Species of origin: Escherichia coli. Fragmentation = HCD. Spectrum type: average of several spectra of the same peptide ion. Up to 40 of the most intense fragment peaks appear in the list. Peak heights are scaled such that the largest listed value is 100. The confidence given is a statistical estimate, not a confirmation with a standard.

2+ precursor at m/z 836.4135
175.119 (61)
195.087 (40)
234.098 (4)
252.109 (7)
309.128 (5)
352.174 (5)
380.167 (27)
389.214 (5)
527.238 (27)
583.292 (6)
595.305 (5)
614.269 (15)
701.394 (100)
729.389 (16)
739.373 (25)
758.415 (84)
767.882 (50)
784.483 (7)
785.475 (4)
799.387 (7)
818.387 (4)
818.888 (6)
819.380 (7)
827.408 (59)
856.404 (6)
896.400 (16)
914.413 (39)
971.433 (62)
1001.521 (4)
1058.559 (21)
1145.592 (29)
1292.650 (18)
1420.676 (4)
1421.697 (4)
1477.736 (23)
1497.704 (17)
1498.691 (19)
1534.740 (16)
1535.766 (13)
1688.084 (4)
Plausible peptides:
1) HGGGAFSGKDPSK[Carbamidomethyl]VDR	leaning
2) HGGGAFSGK[Carbamidomethyl]DPSKVDR	doubtful
3) HGGGAFSGKDPSKVD[Carbamidomethyl]R	doubtful
4) HGGGAFSGKD[Carbamidomethyl]PSKVDR	doubtful
Protein match: S-adenosylmethionine synthase (metK, P0A817)
Taxon: Escherichia coli
Assignments (best match):
- y1, 175.119
- y3, 389.214
- y6, 758.415
- y9, 1058.559
- y10, 1145.592
- y11, 1292.650
- y14, 1477.736
- y14 2+, 739.373
- y15 2+, 767.882
- b2, 195.087
- b3, 252.109
- b4, 309.128
- b5, 380.167
- b6, 527.238
- b7, 614.269
- b9, 799.387
- b10, 914.413
- b15, 1497.704
- b3-H2O, 234.098
- b10-H2O, 896.400
- a5, 352.174
- parent-H2O 2+, 827.408
- b15 isotope, 1498.691